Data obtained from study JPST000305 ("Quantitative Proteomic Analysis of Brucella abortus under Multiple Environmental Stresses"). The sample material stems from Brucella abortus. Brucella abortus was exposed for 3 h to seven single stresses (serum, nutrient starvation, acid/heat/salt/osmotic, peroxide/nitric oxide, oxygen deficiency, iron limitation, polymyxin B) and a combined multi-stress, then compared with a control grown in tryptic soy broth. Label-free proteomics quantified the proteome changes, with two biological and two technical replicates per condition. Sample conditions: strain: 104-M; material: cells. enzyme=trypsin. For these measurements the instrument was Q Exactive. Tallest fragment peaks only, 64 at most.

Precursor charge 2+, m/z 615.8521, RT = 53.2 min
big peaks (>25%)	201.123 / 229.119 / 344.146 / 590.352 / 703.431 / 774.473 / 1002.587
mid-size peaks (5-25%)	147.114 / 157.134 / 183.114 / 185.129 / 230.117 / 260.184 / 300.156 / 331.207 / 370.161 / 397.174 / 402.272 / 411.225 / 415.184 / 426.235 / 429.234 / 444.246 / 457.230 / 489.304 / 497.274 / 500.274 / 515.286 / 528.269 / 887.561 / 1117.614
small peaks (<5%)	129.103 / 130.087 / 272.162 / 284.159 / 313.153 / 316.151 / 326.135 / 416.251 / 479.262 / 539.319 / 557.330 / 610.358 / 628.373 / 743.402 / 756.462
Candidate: LDDLALTSAALK (confident)
Molecular formula: C54H95N13O19
Calculated monoisotopic mass: 1229.6867 Da
Share of listed intensity explained: 81%
Backbone bonds with an ion: 9 of 11
Source protein: Translocation and assembly module TamB C-terminal domain-containing protein (BruAb1_0049, Q57FW7)
Ion assignments: 129.103 is y1-18 | 130.087 is y1-17 | 147.114 is y1 | 157.134 is internal-LA-28 | 185.129 is internal-LA | 201.123 is a2 | 229.119 is b2 | 300.156 is internal-DLA | 316.151 is a3 | 326.135 is b3-18 | 344.146 is b3 | 402.272 is y4 | 415.184 is internal-DDLA | 429.234 is a4 | 457.230 is b4 | 489.304 is y5 | 500.274 is a5 | 528.269 is b5 | 590.352 is y6 | 703.431 is y7 | 756.462 is y8-18 | 774.473 is y8 | 887.561 is y9 | 1002.587 is y10 | 1117.614 is y11